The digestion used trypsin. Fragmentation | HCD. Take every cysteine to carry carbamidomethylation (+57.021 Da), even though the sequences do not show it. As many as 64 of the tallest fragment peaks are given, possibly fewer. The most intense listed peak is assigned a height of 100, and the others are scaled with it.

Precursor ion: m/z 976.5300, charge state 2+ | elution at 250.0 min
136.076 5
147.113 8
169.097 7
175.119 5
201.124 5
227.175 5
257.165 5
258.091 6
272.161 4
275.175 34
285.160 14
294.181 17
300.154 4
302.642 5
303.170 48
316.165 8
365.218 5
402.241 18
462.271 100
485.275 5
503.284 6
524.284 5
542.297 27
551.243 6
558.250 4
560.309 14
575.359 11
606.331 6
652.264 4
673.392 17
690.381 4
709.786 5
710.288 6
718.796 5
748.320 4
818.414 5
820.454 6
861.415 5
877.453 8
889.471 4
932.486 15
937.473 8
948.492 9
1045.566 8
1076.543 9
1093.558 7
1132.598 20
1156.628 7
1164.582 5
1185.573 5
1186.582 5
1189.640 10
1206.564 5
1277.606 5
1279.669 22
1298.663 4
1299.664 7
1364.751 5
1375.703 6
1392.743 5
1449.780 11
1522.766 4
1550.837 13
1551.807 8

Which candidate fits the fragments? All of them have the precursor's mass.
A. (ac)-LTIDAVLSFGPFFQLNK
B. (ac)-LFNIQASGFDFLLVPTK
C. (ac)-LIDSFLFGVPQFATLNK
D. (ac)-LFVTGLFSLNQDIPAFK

D
Matches (b and y ions) = 2 for A, 2 for B, 1 for C and 19 for D.

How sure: firm, 99%
Peak assignments: y1 = 147.113, int. PA = 169.097, int. VT = 201.124, int. TGL = 272.161, a2 = 275.175, b2-H2O = 285.160, y2 = 294.181, b2 = 303.170, int. PAF = 316.165, y3 = 365.218, b3 = 402.241, y4 = 462.271, b4-H2O = 485.275, b4 = 503.284, b5-H2O = 542.297, b5 = 560.309, y5 = 575.359, b6 = 673.392, y6 = 690.381, b7 = 820.454, y8 = 932.486, y9 = 1045.566, y10 = 1132.598, y11 = 1279.669, y12 = 1392.743, y13 = 1449.780, y14 = 1550.837